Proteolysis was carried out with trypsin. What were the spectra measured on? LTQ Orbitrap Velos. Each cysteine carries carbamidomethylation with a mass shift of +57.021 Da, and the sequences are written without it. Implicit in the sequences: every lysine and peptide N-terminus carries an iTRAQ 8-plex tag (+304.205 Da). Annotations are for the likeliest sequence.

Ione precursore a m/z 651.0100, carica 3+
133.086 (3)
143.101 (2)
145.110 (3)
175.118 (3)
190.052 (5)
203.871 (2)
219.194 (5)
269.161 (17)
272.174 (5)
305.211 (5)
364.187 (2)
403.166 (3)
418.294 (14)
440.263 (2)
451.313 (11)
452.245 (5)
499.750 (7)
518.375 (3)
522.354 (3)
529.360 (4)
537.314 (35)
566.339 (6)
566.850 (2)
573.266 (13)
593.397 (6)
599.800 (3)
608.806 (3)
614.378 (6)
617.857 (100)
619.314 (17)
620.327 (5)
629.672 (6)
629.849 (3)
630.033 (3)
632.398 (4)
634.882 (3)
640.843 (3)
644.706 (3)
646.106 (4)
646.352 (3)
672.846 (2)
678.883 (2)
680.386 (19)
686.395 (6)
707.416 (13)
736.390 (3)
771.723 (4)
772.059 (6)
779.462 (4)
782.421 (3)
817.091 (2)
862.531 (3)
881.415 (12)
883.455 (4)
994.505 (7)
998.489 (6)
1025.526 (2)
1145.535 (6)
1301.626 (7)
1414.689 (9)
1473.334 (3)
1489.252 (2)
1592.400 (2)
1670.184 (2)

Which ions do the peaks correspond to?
[(175.12, "y1 +R"), (272.17, "y2 +P"), (440.26, "y4 +PA"), (537.31, "y5 +P"), (269.16, "y5(2+)"), (707.42, "y7 +GI"), (452.25, "b1 +M(+15.99)"), (736.39, "b4 +LGN"), (883.46, "b5 +F"), (998.49, "b6 +D"), (1145.54, "b7 +M(+15.99)"), (1301.63, "b9 +VG"), (1414.69, "b10 +I"), (599.80, "y11-17(2+)"), (629.67, "precursor-64(3+)"), (305.21, "whole tag")]

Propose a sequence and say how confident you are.
- M(+15.99)LGNFDM(+15.99)VGIPPAPR | 99%

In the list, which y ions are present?
y1, y2, y4, y5 and y7.

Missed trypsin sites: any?
None present.

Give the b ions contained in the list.
b1, b4, b5, b6, b7, b9 and b10.